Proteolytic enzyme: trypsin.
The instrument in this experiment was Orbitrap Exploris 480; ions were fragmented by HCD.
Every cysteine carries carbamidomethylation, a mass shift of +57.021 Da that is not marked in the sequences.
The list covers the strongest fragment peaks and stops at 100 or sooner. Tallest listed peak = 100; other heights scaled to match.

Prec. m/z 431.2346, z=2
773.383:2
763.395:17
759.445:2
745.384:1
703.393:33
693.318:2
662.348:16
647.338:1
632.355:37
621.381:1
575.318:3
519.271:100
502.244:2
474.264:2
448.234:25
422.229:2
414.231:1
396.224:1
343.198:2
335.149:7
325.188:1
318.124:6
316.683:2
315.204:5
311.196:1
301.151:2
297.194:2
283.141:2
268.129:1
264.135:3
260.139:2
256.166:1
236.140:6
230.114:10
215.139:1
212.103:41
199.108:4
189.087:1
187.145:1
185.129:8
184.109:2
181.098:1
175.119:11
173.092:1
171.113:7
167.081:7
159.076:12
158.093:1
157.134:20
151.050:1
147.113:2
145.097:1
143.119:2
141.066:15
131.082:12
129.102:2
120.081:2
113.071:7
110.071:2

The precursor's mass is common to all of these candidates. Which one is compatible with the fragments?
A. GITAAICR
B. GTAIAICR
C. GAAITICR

Option B. A count of matched b and y ions gives 8 for A, 12 for B and 4 for C.

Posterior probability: 0.99
Explained peaks:
mz,ion
131.08,a2
141.07,b2-18
145.10,internal TA-28
157.13,internal AI-28
158.09,y1-17
159.08,b2
173.09,internal TA
175.12,y1
185.13,internal AI
212.10,b3-18
230.11,b3
256.17,internal AIA
260.14,y4^2
315.20,a4
316.68,y5^2
318.12,y2-17
325.19,b4-18
335.15,y2
343.20,b4
396.22,b5-18
414.23,b5
422.23,parent-18^2
448.23,y3
502.24,y4-17
519.27,y4
632.36,y5
703.39,y6